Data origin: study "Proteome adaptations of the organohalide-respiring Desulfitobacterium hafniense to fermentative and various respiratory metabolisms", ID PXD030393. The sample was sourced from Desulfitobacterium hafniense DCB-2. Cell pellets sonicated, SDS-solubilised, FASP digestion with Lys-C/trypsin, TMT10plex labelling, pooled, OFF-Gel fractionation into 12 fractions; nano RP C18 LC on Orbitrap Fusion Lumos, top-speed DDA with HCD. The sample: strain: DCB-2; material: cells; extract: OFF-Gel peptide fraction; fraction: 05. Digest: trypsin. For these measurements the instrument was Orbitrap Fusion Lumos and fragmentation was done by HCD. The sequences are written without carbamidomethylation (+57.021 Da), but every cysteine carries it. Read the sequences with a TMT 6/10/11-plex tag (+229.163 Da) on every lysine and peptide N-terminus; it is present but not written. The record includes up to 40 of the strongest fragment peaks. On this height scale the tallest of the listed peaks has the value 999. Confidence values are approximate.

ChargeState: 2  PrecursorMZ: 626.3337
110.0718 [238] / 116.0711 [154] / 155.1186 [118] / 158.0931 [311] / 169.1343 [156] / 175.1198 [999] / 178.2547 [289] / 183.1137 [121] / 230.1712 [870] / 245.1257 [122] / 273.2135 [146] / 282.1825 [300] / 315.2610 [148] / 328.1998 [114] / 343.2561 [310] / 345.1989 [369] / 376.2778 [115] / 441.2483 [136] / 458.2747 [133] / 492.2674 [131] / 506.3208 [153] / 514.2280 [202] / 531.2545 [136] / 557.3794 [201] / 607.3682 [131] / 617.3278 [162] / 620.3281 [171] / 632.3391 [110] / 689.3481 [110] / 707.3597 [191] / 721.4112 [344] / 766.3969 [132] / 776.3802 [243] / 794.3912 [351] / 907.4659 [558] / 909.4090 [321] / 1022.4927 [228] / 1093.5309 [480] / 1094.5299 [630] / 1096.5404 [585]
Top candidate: DFQSSPVSR [0.99]
Precursor mass error: +5.6 ppm
Share of listed intensity explained: 48%
Backbone bonds with an ion: 6 of 8
From protein: Transport permease protein (Dhaf_3239, B8G1K5)
Residues the ladder does not order: P6-S8
Annotation: 158.09 (y1-NH3) | 175.12 (y1) | 230.17 (whole tag) | 245.13 (y2-NH3) | 345.20 (b1) | 441.25 (y4-NH3) | 458.27 (y4) | 492.27 (b2) | 617.33 (parent-H2O++) | 620.33 (b3) | 632.34 (y6) | 689.35 (b4-H2O) | 707.36 (b4) | 766.40 (a5) | 776.38 (b5-H2O) | 794.39 (b5) | 907.47 (y8)